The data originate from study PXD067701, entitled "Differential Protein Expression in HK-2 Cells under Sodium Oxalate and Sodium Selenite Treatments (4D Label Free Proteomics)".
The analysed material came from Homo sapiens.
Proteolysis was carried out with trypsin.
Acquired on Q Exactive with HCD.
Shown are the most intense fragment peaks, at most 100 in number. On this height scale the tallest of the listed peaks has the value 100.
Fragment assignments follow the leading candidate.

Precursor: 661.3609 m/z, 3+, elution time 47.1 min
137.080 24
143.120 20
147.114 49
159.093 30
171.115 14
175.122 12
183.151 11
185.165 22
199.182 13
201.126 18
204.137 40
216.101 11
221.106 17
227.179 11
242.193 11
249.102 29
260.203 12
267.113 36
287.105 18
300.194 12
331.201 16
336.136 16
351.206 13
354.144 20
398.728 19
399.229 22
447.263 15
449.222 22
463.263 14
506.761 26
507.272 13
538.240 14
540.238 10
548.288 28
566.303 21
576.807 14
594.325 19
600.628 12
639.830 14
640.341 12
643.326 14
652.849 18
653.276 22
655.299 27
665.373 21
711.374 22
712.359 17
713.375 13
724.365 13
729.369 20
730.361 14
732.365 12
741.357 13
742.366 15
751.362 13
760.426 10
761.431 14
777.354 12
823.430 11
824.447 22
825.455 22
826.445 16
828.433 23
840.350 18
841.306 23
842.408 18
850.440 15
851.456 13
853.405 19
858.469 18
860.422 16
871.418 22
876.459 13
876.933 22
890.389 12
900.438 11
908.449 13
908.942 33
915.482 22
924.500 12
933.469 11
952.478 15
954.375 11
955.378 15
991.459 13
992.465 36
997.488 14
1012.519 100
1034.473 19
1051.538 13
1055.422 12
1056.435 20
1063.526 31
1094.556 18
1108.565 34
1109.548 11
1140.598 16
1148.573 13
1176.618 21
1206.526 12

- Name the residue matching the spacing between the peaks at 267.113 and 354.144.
  The gap equals 87.031 and corresponds to serine (S), which has a residue mass of 87.032.

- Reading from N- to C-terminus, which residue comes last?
  K (lysine).

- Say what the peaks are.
  147.11: y_1 | 204.14: y_2 | 447.26: y_5 | 594.33: y_6 | 665.37: y_7 | 828.43: y_8 | 915.48: y_9 | 1012.52: y_10 | 506.76: y_10++ | 1140.60: y_11 | 858.47: y_16++ | 267.11: b_2 | 354.14: b_3 | 566.30: b_5 | 729.37: b_6 | 249.10: b_2-H2O | 336.14: b_3-H2O | 449.22: b_4-H2O | 548.29: b_5-H2O | 824.45: b_7-H2O | 300.19: internal SIV | 463.26: internal SIVY | 825.46: b_7-H2O M+1

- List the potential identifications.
  EHSIVYLKPSYAFGSVGK
Certainty: 0.99

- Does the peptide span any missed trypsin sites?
  Zero missed sites.

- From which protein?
  Peptidyl-prolyl cis-trans isomerase FKBP4 (FKBP4, Q02790), residues 215 to 232.

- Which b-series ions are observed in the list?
  b2, b3, b5 and b6.

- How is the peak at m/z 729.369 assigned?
  The peak at m/z 729.369 is assigned to b_6, which represents the first 6 residues (EHSIVY), charge 1+.